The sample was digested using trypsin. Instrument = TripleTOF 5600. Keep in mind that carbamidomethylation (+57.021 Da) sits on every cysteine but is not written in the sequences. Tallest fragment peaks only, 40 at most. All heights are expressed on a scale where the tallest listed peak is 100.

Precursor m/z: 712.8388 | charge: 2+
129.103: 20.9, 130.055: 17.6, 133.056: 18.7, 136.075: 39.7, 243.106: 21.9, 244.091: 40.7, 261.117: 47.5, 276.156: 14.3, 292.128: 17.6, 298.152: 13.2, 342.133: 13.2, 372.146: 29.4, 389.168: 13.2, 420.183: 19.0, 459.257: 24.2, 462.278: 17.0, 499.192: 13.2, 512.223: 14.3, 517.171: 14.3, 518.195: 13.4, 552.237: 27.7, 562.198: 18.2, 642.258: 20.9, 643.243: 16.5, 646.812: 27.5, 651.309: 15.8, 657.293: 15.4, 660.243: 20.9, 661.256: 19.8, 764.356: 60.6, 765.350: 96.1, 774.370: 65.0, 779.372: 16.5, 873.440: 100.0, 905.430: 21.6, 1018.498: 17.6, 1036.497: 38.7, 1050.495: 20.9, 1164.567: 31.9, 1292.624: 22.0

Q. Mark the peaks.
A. 261.117 y2, 552.237 y4, 651.309 y5, 459.257 b4, 774.370 b7, 873.440 b8, 1036.497 b9, 1164.567 b10, 1292.624 b11, 243.106 y2-H2O, 244.091 y2-NH3, 372.146 y3-NH3, 1018.498 b9-H2O, 292.128 int(YQ), 136.075 immonium Y

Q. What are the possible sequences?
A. VVLM[+15.9949]ADEVYQQN [99%]

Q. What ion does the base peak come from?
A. The m/z 873.440 peak is b8, meaning the first 8 residues (VVLMADEV), charge 1+.

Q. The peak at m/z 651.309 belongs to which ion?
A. The signal at m/z 651.309 is annotated y5: the last 5 residues (VYQQN), charge 1+.

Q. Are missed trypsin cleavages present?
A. No missed cleavages.